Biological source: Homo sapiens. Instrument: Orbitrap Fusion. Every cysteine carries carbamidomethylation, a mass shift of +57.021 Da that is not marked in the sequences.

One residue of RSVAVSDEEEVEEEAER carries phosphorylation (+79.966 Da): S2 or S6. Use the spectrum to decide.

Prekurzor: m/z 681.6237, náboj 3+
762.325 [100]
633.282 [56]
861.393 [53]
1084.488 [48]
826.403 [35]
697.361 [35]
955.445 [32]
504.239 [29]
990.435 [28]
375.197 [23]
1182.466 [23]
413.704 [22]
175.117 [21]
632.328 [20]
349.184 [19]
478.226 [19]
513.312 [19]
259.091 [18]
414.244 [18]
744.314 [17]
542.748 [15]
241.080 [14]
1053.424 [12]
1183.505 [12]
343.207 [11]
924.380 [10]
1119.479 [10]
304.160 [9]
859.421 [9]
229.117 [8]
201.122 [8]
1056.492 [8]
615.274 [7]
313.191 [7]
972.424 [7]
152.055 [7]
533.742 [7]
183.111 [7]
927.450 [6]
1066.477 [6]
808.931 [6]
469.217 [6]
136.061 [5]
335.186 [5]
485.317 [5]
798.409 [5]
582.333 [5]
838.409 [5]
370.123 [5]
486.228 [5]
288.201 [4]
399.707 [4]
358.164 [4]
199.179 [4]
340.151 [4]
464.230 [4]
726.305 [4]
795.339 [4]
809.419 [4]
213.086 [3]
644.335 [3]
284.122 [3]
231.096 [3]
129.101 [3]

Modification at S6 explains b3 at 343.207, b4 at 414.244 and b5 at 513.312; modification at S2 does not. It sits on S6: RSVAVS[Phospho]DEEEVEEEAER.

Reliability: 99%
Peak identities:
- 175.117: y1
- 304.160: y2
- 375.197: y3
- 504.239: y4
- 633.282: y5
- 762.325: y6
- 861.393: y7
- 990.435: y8
- 1119.479: y9
- 343.207: b3
- 414.244: b4
- 513.312: b5
- 795.339: b7
- 924.380: b8
- 1053.424: b9
- 1182.466: b10
- 486.228: y4-H2O
- 615.274: y5-H2O
- 744.314: y6-H2O
- 972.424: y8-H2O
- 582.333: b6-H3PO4
- 697.361: b7-H3PO4
- 349.184: b7-H3PO4(2+)
- 826.403: b8-H3PO4
- 413.704: b8-H3PO4(2+)
- 955.445: b9-H3PO4
- 478.226: b9-H3PO4(2+)
- 1084.488: b10-H3PO4
- 542.748: b10-H3PO4(2+)
- 485.317: a5
- 201.122: int. EV-CO
- 229.117: int. EV
- 231.096: int. EE-CO
- 241.080: int. EE-H2O
- 259.091: int. EE
- 340.151: int. EEV-H2O
- 358.164: int. EEV